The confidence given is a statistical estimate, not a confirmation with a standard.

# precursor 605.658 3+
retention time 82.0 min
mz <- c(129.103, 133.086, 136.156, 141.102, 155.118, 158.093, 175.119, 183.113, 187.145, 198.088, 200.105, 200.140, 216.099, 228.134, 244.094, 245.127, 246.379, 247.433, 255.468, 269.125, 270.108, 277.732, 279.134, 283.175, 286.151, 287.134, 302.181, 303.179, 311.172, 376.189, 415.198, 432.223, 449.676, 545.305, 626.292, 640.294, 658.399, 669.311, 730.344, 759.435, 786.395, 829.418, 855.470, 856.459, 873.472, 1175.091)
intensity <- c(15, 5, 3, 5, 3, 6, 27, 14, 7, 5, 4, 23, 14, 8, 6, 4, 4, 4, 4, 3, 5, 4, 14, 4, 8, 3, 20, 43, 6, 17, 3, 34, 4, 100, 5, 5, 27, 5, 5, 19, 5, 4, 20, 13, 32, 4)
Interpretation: [Carbamyl]-KDQVESVINTIIEGAR
Reliability: good
Also possible: none
Modified residues: carbamylation on the N-terminus
Monoisotopic mass: 1813.9534 Da
Cleavages seen: 11 of 15
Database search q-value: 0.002
Protein match: Nitrogen regulatory protein P-II homolog (GLB1, Q9ZST4)
Residues: 141-156
Measured neutral mass: 1813.952 Da
Assigned peaks: 158.09 = y(1)-NH3, 175.12 = y(1), 198.09 = internal NT-H2O, 200.14 = internal QV-CO, 216.10 = internal NT, 228.13 = internal QV, 244.09 = internal DQ, 269.13 = b(2)-H2O, 270.11 = b(2)-NH3, 286.15 = y(3)-NH3, 287.13 = b(2), 303.18 = y(3), 415.20 = b(3), 432.22 = y(4), 545.31 = y(5), 658.40 = y(6), 730.34 = b(6), 759.44 = y(7), 829.42 = b(7), 855.47 = y(8)-H2O, 856.46 = y(8)-NH3, 873.47 = y(8)

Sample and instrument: Taxon: Arabidopsis thaliana. The study follows Arabidopsis seed germination over 72 hours, from dry seed through 24, 36, 48, 60 and 72 hours after imbibition. It focuses on the heat-stable proteome, including late embryogenesis abundant proteins, alongside primary metabolites. Three biological replicates per time point were used for proteomics. Sample details: strain: Col-0; genotype: wild type; extract: heat-stable protein fraction. enzyme=trypsin. Fragmentation by HCD; spectra measured on Q Exactive HF.